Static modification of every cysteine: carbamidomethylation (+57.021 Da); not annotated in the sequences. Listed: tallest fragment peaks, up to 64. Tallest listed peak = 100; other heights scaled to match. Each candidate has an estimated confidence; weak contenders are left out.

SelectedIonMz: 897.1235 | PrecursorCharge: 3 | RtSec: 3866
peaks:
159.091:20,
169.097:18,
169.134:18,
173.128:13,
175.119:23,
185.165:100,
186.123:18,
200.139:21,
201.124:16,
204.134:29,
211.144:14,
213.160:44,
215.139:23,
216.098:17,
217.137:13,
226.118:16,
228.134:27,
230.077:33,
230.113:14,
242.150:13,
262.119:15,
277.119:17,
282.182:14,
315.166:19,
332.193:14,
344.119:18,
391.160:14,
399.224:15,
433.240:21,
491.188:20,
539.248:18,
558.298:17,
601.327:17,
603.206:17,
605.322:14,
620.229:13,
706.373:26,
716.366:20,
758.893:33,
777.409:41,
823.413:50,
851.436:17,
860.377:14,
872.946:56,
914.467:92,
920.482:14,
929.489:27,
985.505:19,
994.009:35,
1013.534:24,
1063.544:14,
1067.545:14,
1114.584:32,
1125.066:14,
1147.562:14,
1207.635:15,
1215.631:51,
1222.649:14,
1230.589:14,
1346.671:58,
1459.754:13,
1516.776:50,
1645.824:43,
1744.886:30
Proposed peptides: unassigned
Precursor neutral mass: 2688.349 Da

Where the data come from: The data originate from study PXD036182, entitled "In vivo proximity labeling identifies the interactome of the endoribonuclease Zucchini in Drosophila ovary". Species: Drosophila melanogaster. Ovaries lysed in SDS, acetone precipitated, urea denatured, reduced, alkylated, trypsin digested; biotinylated peptides enriched on streptavidin beads and eluted with acetonitrile/TFA; label-free LC-MS/MS on Orbitrap Eclipse. Sample details: material: ovary; genotype: transgenic Zucchini-TurboID; treatment: bait: Zucchini-TurboID; extract: streptavidin-enriched biotinylated peptides. The sample was digested using trypsin. The measurements used Orbitrap Eclipse as the mass spectrometer and HCD for fragmentation.